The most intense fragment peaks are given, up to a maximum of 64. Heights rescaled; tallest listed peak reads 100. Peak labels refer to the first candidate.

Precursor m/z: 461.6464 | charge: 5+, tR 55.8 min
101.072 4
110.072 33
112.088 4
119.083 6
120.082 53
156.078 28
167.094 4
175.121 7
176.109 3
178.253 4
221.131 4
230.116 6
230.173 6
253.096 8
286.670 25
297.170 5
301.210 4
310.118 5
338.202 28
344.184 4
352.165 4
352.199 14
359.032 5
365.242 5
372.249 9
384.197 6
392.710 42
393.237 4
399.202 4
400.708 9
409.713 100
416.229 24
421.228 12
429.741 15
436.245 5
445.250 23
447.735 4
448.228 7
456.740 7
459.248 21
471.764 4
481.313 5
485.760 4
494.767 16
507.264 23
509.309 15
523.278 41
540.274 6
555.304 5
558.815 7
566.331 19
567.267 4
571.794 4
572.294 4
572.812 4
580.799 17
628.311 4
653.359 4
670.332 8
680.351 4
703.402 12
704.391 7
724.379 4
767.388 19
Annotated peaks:
| m/z | ion |
|---|---|
| 175.121 | y1 +R |
| 416.229 | y4 +PSG |
| 286.670 | y5^2 +R |
| 344.184 | y6^2 +D |
| 392.710 | y7^2 +P |
| 456.740 | y8^2 +Q |
| 507.264 | y9^2 +T |
| 580.799 | y10^2 +F |
| 301.210 | b1 +[TMT6plex]-A |
| 372.249 | b2 +A |
| 509.309 | b3 +H |
| 566.331 | b4 +G |
| 352.199 | b5^2 +H |
| 409.713 | b6^2 +D |
| 459.248 | b7^2 +V |
| 494.767 | b8^2 +A |
| 523.278 | b9^2 +G |
| 572.812 | b10^2 +V |
| 399.202 | y4-17 |
| 555.304 | y5-17 |
| 670.332 | y6-17 |
| 767.388 | y7-17 |
| 384.197 | y7-17^2 |
| 447.735 | y8-18^2 |
| 448.228 | y8-17^2 |
| 571.794 | y10-18^2 |
| 400.708 | b6-18^2 |
| 485.760 | b8-18^2 |
| 481.313 | a3 |
| 230.116 | int. TQ |
| 253.096 | int. HD |
| 310.118 | int. GHD |
| 352.165 | int. HDV |
| 101.072 | immonium Q |
| 110.072 | immonium H |
| 112.088 | immonium R-17 |
| 120.082 | immonium F |
| 230.173 | whole tag |
| 572.294 | y10-18^2 M+1 |
Peptide call: [TMT6plex]-AAHGHDVAGVFTQPDRPSGR (prob. 99%)
Mods: a TMT 6/10/11-plex tag on the N-terminus
Monoisotopic mass: 2303.1722 Da
Bonds covered: 17 of 19
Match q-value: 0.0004
Organism: Desulfitobacterium hafniense
Specificity: one end was not made by the enzyme
Residues whose order the peaks leave open: P17-G19

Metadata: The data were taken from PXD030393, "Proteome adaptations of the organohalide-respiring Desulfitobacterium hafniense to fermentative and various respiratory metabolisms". Source organism: Desulfitobacterium hafniense DCB-2. The protease used was trypsin. Instrument: Orbitrap Fusion Lumos; fragmentation: HCD.